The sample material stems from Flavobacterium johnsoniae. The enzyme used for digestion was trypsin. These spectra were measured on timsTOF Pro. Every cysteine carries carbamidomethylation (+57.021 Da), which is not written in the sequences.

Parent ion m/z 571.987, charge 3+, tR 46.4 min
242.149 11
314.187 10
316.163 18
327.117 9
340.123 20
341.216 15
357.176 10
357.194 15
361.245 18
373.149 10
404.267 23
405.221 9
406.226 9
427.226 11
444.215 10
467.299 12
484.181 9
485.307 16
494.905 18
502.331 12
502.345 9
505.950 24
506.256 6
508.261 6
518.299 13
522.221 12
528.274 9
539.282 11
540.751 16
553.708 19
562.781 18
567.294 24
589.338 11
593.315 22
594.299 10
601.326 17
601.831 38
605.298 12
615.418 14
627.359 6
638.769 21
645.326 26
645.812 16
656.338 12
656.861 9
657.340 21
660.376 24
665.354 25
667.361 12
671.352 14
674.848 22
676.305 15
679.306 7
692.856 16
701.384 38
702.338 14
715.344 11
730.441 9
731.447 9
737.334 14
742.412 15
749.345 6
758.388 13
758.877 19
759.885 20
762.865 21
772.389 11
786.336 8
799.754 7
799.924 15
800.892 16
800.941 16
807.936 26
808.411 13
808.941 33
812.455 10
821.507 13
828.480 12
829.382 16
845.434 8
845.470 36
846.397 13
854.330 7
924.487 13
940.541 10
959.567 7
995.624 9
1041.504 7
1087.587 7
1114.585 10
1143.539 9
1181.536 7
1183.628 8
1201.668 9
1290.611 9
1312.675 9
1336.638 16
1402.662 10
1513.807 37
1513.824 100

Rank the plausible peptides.
VTLAQNELN[Deamidated]DLVQKK
Probability correct: 98%
Other possibilities: n/a

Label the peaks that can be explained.
int LVQ 341.216
int NEL 357.176
int LAQN 427.226
y4-NH3 485.307
y4 502.331
y10++ 601.326
y5 615.418
b6 627.359
y11-H2O++ 656.338
y11++ 665.354
y6 730.441
y14++ 807.936
y7 845.470
y8-H2O 940.541
y9 1087.587
y10-H2O 1183.628
y11-NH3 1312.675
y13 1513.824

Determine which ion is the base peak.
Ion y13 is the peak at m/z 1513.824: the last 13 residues (LAQNELNDLVQKK), charge 1+.

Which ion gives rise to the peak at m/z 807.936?
m/z 807.936 is assigned as y14++, that is, the last 14 residues (TLAQNELNDLVQKK), charge 2+.

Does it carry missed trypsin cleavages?
Total missed: 1 (after K14).

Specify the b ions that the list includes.
b6.